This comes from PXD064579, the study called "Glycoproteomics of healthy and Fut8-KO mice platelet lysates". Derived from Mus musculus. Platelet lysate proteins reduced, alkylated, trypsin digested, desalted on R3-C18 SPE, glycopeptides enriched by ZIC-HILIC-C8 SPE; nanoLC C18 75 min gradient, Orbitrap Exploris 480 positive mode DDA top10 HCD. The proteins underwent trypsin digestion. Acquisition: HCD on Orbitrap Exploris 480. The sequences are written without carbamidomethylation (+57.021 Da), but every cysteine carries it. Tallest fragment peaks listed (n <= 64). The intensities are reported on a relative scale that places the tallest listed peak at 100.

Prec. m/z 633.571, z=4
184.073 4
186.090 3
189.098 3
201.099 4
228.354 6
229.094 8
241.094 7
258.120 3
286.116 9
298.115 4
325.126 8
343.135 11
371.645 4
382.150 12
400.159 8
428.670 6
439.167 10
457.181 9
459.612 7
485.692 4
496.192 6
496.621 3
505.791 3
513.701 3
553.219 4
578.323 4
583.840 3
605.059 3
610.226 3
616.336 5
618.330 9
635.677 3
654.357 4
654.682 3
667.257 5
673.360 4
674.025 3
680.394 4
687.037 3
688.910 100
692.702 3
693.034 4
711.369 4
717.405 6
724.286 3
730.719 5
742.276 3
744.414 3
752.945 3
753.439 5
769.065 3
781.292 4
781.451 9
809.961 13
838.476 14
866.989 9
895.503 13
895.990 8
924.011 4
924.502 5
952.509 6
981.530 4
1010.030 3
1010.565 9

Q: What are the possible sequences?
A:
- GGGGGGGGGGGGGGGGGGQPLRPPVVGSNKGR: firm, 99%

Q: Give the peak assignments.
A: {"a4": 201.099, "b4": 229.094, "a5": 258.120, "b5": 286.116, "b6-H2O": 325.126, "b6": 343.135, "b7-H2O": 382.150, "b7": 400.159, "b8-H2O": 439.167, "b8": 457.181, "y13³⁺": 459.612, "b9-H2O": 496.192, "y10²⁺": 505.791, "b10-H2O": 553.219, "y18³⁺": 578.323, "y11²⁺": 583.840, "y30⁴⁺": 605.059, "b11-H2O": 610.226, "y20³⁺": 616.336, "y6": 618.330, "y22³⁺": 654.357, "b12-H2O": 667.257, "y23³⁺": 673.360, "y13-NH3²⁺": 680.394, "y13²⁺": 688.910, "y25³⁺": 711.369, "y7": 717.405, "b13-H2O": 724.286, "b13": 742.276, "y14-NH3²⁺": 744.414, "y14²⁺": 752.945, "b14-H2O": 781.292, "y15²⁺": 781.451, "y16²⁺": 809.961, "y17²⁺": 838.476, "y18²⁺": 866.989, "y19²⁺": 895.503, "y20²⁺": 924.011, "y21²⁺": 952.509, "y10": 1010.565}